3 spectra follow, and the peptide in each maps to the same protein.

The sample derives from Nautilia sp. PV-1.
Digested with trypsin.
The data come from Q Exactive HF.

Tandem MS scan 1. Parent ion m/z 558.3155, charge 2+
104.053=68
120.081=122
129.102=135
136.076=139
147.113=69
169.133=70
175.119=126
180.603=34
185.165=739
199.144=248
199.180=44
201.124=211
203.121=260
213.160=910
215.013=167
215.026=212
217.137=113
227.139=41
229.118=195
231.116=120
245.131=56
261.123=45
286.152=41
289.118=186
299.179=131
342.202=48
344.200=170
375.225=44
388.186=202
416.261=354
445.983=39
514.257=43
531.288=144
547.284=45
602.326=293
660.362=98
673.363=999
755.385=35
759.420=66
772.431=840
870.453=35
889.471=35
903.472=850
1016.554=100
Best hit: VLMVAADLQR
Posterior probability: 99%
Marked peaks: 104.053 (M immonium) | 175.119 (y1) | 185.165 (a2) | 201.124 (int(DL-CO)) | 203.121 (int(MV-CO)) | 213.160 (b2) | 217.137 (int(LM-CO)) | 229.118 (int(DL)) | 231.116 (int(MV)) | 245.131 (int(LM)) | 286.152 (y2-NH3) | 344.200 (b3) | 416.261 (y3) | 514.257 (y4-NH3) | 531.288 (y4) | 602.326 (y5) | 673.363 (y6) | 772.431 (y7) | 903.472 (y8) | 1016.554 (y9)

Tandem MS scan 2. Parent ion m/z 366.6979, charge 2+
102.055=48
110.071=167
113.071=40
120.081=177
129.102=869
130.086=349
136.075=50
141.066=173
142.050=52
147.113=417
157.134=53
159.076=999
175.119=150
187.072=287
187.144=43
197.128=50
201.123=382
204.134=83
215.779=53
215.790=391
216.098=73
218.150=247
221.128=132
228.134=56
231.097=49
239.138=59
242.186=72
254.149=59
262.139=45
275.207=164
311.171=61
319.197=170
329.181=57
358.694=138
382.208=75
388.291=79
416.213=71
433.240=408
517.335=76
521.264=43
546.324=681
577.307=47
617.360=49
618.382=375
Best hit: DALNTAK
Posterior probability: 99%
Marked peaks: 129.102 (y1-H2O) | 130.086 (y1-NH3) | 147.113 (y1) | 159.076 (a2) | 187.072 (b2) | 201.123 (y2-NH3) | 216.098 (int(NT)) | 218.150 (y2) | 228.134 (int(LN)) | 311.171 (int(LNT-H2O)) | 319.197 (y3) | 329.181 (int(LNT)) | 416.213 (y4-NH3) | 433.240 (y4) | 546.324 (y5) | 617.360 (y6)

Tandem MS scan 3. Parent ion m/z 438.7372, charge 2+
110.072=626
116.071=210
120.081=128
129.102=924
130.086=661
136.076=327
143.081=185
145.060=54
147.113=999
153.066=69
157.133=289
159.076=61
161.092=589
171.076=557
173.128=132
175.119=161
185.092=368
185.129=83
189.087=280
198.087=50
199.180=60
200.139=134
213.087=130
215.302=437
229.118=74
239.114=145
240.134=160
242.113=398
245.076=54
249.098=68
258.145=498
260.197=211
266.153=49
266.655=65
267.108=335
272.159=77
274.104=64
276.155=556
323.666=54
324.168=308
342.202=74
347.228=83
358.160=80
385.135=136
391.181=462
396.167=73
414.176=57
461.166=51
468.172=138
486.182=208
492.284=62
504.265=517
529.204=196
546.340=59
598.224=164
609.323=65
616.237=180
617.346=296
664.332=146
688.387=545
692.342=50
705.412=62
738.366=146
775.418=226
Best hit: TSAIIDEK
Posterior probability: 99%
Marked peaks: 129.102 (y1-H2O) | 130.086 (y1-NH3) | 147.113 (y1) | 157.133 (int(AI-CO)) | 159.076 (int(SA)) | 161.092 (a2) | 171.076 (b2-H2O) | 185.129 (int(AI)) | 189.087 (b2) | 229.118 (int(ID)) | 242.113 (b3-H2O) | 245.076 (int(DE)) | 258.145 (y2-H2O) | 272.159 (int(SAI)) | 276.155 (y2) | 342.202 (int(IID)) | 358.160 (int(IDE)) | 391.181 (y3) | 504.265 (y4) | 617.346 (y5) | 688.387 (y6) | 775.418 (y7)
Another precursor seems to contribute: HEFDSLK, charge 2, m/z 438.22; its peaks: 260.197 (y2) | 267.108 (b2) | 347.228 (y3) | 414.176 (b3) | 529.204 (b4) | 609.323 (y5) | 616.237 (b5) | 738.366 (y6)

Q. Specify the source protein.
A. Signal recognition particle protein (ffh, B9L6B6, Nautilia profundicola).

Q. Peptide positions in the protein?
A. VLMVAADLQR (126-135), DALNTAK (222-228), TSAIIDEK (301-308).

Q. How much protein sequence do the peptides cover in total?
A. 6% (25 of 449 residues).